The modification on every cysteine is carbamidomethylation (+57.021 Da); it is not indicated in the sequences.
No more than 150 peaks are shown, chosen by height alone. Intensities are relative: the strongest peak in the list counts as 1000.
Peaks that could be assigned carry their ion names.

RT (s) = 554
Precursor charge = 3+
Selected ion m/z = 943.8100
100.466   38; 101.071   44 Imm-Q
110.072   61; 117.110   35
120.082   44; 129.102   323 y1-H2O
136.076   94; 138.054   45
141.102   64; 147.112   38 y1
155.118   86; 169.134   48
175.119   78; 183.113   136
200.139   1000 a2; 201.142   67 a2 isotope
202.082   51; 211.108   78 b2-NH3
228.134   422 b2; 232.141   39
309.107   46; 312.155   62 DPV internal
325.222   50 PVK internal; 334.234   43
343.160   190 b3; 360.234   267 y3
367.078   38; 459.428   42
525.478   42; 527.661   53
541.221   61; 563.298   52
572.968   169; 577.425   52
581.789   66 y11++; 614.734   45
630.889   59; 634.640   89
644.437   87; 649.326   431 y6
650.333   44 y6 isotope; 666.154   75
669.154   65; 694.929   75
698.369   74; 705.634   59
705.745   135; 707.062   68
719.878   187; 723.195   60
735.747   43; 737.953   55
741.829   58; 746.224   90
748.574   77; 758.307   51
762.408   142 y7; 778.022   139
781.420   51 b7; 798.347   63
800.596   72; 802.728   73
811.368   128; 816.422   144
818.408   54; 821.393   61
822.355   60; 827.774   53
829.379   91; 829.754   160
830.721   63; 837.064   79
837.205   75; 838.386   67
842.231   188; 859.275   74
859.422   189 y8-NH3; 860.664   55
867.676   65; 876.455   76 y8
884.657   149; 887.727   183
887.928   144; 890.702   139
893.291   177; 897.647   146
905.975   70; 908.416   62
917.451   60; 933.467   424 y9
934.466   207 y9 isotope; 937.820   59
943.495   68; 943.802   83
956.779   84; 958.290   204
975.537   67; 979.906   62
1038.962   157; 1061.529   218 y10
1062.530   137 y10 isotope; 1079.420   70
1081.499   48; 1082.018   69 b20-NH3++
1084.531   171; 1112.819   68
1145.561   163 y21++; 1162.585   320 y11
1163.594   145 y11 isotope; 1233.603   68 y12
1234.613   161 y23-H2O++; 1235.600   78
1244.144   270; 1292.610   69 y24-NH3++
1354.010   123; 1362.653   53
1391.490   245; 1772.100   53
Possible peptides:
1. NIDPVKNKEINSDQATQGNISSDRGK picked at isotope +1	60%
2. NIDPVKNKEINSDQ(deam)ATQGNISSDRGK	20%
The 1 Da shift has two readings: isotope or deamidation.
Protein's organism: Homo sapiens

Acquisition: Sampled organism(s): Homo sapiens. Sample details: material: peripheral blood mononuclear cells; treatment: inflammatory stimulation; extract: nuclear proteins; method: Q Exactive LC-MS/MS. Protease: trypsin. How were the ions fragmented? By HCD.